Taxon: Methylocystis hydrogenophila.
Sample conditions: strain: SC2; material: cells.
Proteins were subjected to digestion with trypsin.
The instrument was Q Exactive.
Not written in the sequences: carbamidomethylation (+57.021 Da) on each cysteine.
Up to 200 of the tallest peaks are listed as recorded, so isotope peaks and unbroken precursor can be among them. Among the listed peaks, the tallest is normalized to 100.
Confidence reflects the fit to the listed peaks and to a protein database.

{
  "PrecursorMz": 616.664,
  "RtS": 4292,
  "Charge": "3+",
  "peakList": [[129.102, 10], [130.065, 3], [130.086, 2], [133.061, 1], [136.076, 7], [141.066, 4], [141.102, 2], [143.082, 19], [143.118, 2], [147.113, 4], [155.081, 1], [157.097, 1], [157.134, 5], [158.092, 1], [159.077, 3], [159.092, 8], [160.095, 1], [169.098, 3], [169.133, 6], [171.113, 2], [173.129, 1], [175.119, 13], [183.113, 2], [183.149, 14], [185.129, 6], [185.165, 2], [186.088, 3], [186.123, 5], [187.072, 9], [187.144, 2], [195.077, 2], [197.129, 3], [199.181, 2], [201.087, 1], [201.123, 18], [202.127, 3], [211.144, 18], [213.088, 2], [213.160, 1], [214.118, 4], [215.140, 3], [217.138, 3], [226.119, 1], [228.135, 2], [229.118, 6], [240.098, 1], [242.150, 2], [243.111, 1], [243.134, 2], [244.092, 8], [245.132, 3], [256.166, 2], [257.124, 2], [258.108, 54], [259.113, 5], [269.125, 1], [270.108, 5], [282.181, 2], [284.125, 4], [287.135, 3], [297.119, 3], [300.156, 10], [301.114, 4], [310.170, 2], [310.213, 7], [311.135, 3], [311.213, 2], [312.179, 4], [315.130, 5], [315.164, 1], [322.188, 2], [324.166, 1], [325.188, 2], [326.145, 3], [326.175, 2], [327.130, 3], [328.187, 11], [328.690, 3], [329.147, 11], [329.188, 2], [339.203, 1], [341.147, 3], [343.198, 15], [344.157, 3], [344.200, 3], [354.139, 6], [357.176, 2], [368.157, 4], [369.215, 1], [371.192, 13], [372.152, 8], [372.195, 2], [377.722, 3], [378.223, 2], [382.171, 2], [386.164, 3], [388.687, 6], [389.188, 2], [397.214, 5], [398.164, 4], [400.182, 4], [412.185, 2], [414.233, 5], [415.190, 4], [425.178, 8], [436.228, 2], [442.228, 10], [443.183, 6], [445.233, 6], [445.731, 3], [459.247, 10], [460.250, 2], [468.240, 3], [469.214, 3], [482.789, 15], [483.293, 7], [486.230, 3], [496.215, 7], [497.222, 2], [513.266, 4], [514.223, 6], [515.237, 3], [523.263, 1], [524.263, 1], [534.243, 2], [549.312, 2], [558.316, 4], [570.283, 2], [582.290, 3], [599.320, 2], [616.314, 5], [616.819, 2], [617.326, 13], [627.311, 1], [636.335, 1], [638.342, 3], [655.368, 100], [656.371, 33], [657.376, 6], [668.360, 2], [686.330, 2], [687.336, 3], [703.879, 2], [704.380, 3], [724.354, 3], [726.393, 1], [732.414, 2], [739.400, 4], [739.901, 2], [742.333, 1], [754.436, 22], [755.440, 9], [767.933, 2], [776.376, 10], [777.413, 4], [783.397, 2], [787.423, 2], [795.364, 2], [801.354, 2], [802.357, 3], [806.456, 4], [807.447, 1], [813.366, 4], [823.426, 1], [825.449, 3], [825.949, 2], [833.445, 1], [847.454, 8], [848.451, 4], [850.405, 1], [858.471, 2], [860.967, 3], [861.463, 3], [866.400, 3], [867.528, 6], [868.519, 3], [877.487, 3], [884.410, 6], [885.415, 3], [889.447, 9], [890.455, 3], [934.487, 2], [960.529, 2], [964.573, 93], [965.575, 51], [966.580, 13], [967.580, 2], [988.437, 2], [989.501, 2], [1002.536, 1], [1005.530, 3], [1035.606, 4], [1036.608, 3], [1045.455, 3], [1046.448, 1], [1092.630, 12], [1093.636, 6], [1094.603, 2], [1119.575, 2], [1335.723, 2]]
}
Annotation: 655.368: y5, 964.573: y8, 258.108: b3, 965.575: y8 M+1, 656.371: y5 M+1, 754.436: y6, 143.082: b2, 201.123: DI-CO internal, 211.144: PI internal, 482.789: y8++, 343.198: a4, 183.149: PI-CO internal, 371.192: b4, 175.119: y1, 966.580: y8 M+2, 1092.630: y10, 328.187: y5++, 459.247: y3, 300.156: ADI internal, 442.228: b5, 755.440: y6 M+1, 187.072: AD internal, 244.092: GGE internal, 483.293: y8++ M+1, 310.213: PIV internal, 867.528: y7, 229.118: DI internal, 185.129: IA internal, 1093.636: y10 M+1, 657.376: y5 M+2, 169.133: VP-CO internal, 884.410: b11, 414.233: a5, 259.113: b3 M+1, 315.130: AGGE internal, 157.134: IA-CO internal, 312.179: y2, 513.266: b6, 558.316: y4, 739.400: y15++, 813.366: b10, 1035.606: y9, 301.114: GGEG internal, 169.098: AP internal, 328.690: y5++ M+1, 638.342: y5-NH3, 197.129: VP internal, 202.127: DI-CO internal M+1, 885.415: b11 M+1, 344.200: PVF internal, 866.400: b11-H2O, 377.722: y6++, 704.380: y14++ M+1, 186.088: AGG internal, 159.077: AD-CO internal, 1036.608: y9 M+1, 967.580: y8 M+3, 378.223: y6++ M+1, 311.213: PIV internal M+1, 668.360: y13++, 460.250: y3 M+1, 787.423: y16-NH3++, 739.901: y15++ M+1, 185.165: IV-CO internal, 256.166: IAA internal, 1335.723: y13, 570.283: b7, 795.364: b10-H2O, 282.181: API internal, 257.124: AAGG internal, 703.879: y14++, 372.195: b4 M+1, 141.102: AP-CO internal, 158.092: y1-NH3, 240.098: b3-H2O, 226.119: GAP internal, 339.203: GAPI internal, 627.311: b8, 213.160: IV internal
Suggested sequence: AADIAAGGEGAPIVPVFHR (confidence 0.99)
Modifications: none
Elemental formula: C83H130N24O24
Calculated monoisotopic mass: 1846.9690 Da